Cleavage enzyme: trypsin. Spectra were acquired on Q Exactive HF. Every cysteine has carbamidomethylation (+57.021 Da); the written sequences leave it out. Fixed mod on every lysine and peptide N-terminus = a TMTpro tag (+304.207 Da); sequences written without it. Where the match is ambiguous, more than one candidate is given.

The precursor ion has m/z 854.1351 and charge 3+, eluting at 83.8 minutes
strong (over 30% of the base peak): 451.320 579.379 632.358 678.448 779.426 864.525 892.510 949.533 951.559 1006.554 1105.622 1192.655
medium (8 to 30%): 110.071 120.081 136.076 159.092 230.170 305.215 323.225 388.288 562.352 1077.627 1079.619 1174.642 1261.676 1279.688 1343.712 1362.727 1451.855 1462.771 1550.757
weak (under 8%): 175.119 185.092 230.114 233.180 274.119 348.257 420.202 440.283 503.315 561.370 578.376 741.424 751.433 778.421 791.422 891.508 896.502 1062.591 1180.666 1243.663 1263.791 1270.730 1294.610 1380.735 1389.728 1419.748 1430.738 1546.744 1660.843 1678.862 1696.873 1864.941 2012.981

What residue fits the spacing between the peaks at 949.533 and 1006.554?
The spacing of 57.021 matches glycine (G), whose residue mass is 57.021.

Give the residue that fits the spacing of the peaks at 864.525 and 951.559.
A residue mass of 87.032, that of serine (S), matches the observed gap of 87.034.

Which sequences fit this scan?
PTEFIGGVSSTTQSWVQK, 0.99

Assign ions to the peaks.
120.081 imm. F, 159.092 imm. W, 230.114 TQ internal, 274.119 SW internal, 305.215 whole tag, 451.320 y1+, 503.315 b2+, 561.370 y2-H2O+, 562.352 y2-NH3+, 579.379 y2+, 632.358 b3+, 678.448 y3+, 751.433 a4+, 779.426 b4+, 864.525 y4+, 892.510 b5+, 949.533 b6+, 951.559 y5+, 1006.554 b7+, 1062.591 y6-NH3+, 1077.627 a8+, 1079.619 y6+, 1105.622 b8+, 1174.642 b9-H2O+, 1180.666 y7+, 1192.655 b9+, 1261.676 b10-H2O+, 1279.688 b10+, 1362.727 b11-H2O+, 1380.735 b11+, 1678.862 b14-H2O+, 1696.873 b14+, 1864.941 b15-H2O+

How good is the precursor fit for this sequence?
Taking 854.1349 as the calculated m/z, the error equals +0.2 ppm.

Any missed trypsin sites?
Count: 0.